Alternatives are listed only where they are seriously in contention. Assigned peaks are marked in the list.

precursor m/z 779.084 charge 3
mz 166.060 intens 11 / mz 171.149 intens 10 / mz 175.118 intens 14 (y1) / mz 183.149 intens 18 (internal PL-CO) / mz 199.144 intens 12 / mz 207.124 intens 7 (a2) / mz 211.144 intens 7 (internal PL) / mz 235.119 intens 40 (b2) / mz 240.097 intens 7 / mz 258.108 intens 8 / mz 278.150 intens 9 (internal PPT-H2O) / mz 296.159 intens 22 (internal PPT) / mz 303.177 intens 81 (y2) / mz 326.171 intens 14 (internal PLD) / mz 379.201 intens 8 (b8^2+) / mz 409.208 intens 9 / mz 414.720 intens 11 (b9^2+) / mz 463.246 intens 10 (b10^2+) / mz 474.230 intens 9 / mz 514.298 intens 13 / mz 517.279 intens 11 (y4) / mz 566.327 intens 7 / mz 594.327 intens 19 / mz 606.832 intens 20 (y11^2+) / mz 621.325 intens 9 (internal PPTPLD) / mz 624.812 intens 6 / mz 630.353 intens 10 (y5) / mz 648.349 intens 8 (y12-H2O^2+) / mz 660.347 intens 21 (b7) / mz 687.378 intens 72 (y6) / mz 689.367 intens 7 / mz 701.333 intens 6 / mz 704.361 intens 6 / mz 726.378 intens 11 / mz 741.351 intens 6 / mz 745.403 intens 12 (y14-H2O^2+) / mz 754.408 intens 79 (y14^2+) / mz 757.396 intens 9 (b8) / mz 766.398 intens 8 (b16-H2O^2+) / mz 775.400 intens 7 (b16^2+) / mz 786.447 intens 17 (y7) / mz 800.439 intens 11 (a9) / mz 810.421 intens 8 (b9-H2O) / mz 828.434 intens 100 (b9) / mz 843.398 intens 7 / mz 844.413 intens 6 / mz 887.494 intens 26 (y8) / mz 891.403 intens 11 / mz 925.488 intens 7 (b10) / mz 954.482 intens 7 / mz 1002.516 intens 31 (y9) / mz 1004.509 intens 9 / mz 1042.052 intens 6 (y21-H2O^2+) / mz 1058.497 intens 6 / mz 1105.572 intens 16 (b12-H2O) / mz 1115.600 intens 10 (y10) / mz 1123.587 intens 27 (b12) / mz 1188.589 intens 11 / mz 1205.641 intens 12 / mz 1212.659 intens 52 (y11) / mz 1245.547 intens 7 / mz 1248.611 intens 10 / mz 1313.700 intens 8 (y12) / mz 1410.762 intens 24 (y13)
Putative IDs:
1) PHPLTGGPAPPTPLDTVGLVDQR (very high)
Modified residues: none
Molecular formula: C104H167N29O32
Theoretical neutral mass: 2334.2332 Da
Explained intensity: 78%
Cleavages seen: 16 of 22
Organism: Bos taurus
Neutral mass: 2334.230 Da

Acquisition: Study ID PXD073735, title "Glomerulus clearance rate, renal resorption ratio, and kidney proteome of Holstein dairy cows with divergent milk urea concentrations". The sample was taken from Bos taurus. Experimental condition: strain: German Holstein; material: kidney cortex and medulla; medium: total mixed ration, 15% crude protein. Protease for the digest: trypsin. MS/MS acquired on Q Exactive HF.